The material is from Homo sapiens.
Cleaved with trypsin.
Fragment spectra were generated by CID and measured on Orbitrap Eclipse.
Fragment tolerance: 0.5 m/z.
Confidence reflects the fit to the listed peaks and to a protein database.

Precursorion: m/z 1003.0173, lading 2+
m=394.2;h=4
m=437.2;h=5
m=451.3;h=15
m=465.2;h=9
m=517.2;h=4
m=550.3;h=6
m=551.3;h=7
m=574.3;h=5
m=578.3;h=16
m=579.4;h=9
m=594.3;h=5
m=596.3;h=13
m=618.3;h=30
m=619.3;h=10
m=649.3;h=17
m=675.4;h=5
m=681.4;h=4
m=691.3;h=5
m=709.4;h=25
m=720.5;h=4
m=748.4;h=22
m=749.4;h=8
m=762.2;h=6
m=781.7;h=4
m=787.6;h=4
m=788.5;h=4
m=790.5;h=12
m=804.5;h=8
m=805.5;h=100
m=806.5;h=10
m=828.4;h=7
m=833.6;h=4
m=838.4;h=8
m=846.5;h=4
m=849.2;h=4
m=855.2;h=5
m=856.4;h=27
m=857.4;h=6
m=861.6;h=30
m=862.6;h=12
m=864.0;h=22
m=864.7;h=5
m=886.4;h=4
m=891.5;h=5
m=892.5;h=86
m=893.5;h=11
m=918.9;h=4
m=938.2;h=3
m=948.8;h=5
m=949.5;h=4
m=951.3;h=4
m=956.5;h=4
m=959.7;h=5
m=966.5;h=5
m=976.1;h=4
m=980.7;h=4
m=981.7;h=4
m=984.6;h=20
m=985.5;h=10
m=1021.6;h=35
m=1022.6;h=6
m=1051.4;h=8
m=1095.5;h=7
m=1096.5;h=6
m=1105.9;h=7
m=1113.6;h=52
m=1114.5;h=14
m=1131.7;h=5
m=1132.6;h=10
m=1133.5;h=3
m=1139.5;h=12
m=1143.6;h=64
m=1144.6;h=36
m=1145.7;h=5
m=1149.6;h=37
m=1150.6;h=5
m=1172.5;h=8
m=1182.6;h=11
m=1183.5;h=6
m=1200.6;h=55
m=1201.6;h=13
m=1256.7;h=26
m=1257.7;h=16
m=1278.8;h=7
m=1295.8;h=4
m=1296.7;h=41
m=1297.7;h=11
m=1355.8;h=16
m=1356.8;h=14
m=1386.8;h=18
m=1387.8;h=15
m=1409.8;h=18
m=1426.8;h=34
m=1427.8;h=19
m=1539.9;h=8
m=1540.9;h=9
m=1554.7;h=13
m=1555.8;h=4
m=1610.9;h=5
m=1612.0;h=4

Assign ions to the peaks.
[(451.3, "y1"), (465.2, "b4-H2O"), (578.3, "b5-H2O"), (596.3, "b5"), (681.4, "a6"), (709.4, "b6"), (790.5, "y11 2+"), (805.5, "y4"), (806.5, "y4 isotope"), (828.4, "a7"), (838.4, "b7-H2O"), (856.4, "b7"), (857.4, "b7 isotope"), (864.0, "y12 2+"), (892.5, "y5"), (893.5, "y5 isotope"), (966.5, "b8-H2O"), (984.6, "b8"), (985.5, "b8 isotope"), (1021.6, "y6"), (1022.6, "y6 isotope"), (1095.5, "b9-H2O"), (1113.6, "b9"), (1114.5, "b9 isotope"), (1131.7, "y7-H2O"), (1132.6, "y7-NH3"), (1133.5, "y7-NH3 isotope"), (1149.6, "y7"), (1150.6, "y7 isotope"), (1182.6, "b10-H2O"), (1200.6, "b10"), (1201.6, "b10 isotope"), (1278.8, "y8-H2O"), (1296.7, "y8"), (1409.8, "y9"), (1426.8, "b12"), (1427.8, "b12 isotope"), (1554.7, "b13"), (1555.8, "b13 isotope")]

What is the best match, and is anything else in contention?
DYFGLLFQESPEQK(+304.21)
Confidence: secure